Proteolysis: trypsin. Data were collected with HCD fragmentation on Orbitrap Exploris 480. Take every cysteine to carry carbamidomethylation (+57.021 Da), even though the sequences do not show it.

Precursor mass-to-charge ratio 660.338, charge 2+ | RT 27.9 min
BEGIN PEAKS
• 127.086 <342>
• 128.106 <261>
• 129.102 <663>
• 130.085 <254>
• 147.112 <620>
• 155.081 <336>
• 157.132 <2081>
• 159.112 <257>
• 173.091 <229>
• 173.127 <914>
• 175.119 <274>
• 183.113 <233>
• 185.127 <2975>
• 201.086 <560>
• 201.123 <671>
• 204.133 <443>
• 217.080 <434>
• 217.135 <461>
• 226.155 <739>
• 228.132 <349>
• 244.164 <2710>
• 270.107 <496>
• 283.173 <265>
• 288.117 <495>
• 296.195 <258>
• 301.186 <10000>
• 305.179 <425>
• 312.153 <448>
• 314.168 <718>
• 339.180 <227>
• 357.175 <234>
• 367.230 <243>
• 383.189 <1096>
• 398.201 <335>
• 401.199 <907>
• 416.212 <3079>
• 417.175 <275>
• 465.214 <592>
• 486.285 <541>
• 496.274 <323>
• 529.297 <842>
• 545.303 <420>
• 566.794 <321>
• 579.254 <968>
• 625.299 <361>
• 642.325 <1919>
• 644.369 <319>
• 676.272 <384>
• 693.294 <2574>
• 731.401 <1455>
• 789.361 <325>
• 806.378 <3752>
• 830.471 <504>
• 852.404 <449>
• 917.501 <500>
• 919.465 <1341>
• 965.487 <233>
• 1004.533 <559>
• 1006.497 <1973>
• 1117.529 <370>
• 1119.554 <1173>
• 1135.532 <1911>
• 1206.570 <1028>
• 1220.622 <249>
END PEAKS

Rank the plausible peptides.
IAESILNNCTGK, probability 90%

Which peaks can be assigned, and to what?
147.112 [y1]; 204.133 [y2]; 305.179 [y3]; 465.214 [y4]; 579.254 [y5]; 693.294 [y6]; 806.378 [y7]; 919.465 [y8]; 1006.497 [y9]; 1135.532 [y10]; 1206.570 [y11]; 185.127 [b2]; 314.168 [b3]; 401.199 [b4]; 129.102 [y1-H2O]; 130.085 [y1-NH3]; 676.272 [y6-NH3]; 789.361 [y7-NH3]; 1117.529 [y10-H2O]; 383.189 [b4-H2O]; 496.274 [b5-H2O]; 157.132 [a2]; 173.091 [int. AE-CO]; 173.127 [int. SI-CO]; 183.113 [int. SI-H2O]; 201.086 [int. AE]; 201.123 [int. SI]; 217.080 [int. ES]; 228.132 [int. LN]; 270.107 [int. AES-H2O]; 288.117 [int. AES]